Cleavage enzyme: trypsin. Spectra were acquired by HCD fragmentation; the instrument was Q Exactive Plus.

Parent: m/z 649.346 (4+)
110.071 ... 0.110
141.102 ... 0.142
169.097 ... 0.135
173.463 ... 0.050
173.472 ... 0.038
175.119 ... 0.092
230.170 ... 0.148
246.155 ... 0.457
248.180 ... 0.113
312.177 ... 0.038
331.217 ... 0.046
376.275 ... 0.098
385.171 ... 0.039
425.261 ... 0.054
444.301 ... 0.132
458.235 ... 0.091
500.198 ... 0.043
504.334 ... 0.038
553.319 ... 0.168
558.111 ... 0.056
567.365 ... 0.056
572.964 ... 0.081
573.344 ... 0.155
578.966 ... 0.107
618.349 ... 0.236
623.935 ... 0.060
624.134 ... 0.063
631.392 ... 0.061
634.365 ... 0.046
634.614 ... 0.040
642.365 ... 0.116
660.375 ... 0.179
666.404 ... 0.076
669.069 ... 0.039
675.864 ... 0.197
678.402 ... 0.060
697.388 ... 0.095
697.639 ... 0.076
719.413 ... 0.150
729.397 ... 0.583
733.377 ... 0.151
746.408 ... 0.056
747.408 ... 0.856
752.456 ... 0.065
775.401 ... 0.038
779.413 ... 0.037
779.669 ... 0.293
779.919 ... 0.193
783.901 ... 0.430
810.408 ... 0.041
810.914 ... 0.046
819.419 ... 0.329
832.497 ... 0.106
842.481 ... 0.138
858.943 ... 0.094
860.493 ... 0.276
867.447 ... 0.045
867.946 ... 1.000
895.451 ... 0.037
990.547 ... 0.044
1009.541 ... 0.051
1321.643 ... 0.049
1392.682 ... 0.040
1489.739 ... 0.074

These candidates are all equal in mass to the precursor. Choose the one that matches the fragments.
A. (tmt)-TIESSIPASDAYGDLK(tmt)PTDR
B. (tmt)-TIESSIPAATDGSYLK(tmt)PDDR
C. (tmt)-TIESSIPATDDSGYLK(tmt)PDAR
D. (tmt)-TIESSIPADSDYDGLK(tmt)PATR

The peptide is (tmt)-TIESSIPATDDSGYLK(tmt)PDAR (C). Count the b and y ions that match: 11 for A, 11 for B, 16 for C and 11 for D.

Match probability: 0.99
Peak identities:
- 175.119: y1
- 246.155: y2
- 458.235: y4
- 618.349: y9++
- 675.864: y10++
- 733.377: y11++
- 783.901: y12++
- 819.419: y13++
- 867.946: y14++
- 578.966: y14+++
- 331.217: b1
- 444.301: b2
- 573.344: b3
- 660.375: b4
- 747.408: b5
- 860.493: b6
- 810.408: y13-H2O++
- 858.943: y14-H2O++
- 642.365: b4-H2O
- 729.397: b5-H2O
- 842.481: b6-H2O
- 719.413: a5
- 832.497: a6
- 141.102: int(PA-CO)
- 169.097: int(PA)
- 385.171: int(PATD)
- 500.198: int(PATDD)
- 230.170: intact tag
- 810.914: y13-H2O++ M+1